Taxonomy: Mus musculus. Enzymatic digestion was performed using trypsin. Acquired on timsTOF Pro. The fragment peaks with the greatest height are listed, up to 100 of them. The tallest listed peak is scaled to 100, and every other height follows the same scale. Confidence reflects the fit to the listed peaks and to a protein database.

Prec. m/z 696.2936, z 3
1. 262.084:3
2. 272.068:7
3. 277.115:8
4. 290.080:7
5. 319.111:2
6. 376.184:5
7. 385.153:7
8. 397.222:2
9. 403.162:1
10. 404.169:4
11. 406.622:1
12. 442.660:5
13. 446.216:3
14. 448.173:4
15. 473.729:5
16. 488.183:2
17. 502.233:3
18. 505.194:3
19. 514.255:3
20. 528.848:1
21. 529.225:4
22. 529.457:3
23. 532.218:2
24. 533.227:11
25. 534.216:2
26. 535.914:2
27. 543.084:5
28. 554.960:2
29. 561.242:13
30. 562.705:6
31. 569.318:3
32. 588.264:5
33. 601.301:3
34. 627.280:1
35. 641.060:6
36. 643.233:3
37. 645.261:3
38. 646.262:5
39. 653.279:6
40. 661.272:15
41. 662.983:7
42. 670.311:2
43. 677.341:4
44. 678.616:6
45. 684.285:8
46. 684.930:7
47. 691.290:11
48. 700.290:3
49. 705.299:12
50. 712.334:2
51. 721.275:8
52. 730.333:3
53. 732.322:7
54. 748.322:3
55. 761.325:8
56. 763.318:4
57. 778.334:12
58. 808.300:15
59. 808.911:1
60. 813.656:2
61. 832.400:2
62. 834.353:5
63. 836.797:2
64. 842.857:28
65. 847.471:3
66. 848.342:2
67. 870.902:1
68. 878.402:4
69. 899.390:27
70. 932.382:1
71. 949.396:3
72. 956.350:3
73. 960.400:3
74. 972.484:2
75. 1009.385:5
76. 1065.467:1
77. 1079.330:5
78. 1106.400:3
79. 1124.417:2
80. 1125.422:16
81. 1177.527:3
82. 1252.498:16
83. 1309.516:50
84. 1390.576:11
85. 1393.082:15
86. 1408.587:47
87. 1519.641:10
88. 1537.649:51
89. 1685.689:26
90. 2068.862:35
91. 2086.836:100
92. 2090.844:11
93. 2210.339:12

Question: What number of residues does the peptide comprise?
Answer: Number of residues: 18.

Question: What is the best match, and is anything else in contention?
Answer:
- EC[+57.0215]IFEVGKN[+0.9840]GGSSC[+57.0215]PEC[+57.0215]R	0.99

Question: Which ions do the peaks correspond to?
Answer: y(4) 561.242 | y(5) 721.275 | y(6) 808.300 | y(7)^2 448.173 | y(9) 1009.385 | y(9)^2 505.194 | y(10) 1124.417 | y(10)^2 562.705 | y(11) 1252.498 | y(12) 1309.516 | y(13) 1408.587 | y(14) 1537.649 | y(15)^2 842.857 | y(16)^2 899.390 | y(17)^3 653.279 | b(2) 290.080 | b(3) 403.162 | b(6) 778.334 | y(10)-18 1106.400 | y(12)-18^2 646.262 | y(13)-18 1390.576 | y(14)-18 1519.641 | y(15)-17^2 834.353 | b(2)-18 272.068 | b(3)-18 385.153 | b(4)-18 532.218 | b(5)-18 661.272 | b(8)-17^2 473.729 | b(11)-17^2 588.264 | a(2) 262.084 | internal FE 277.115 | internal FEV 376.184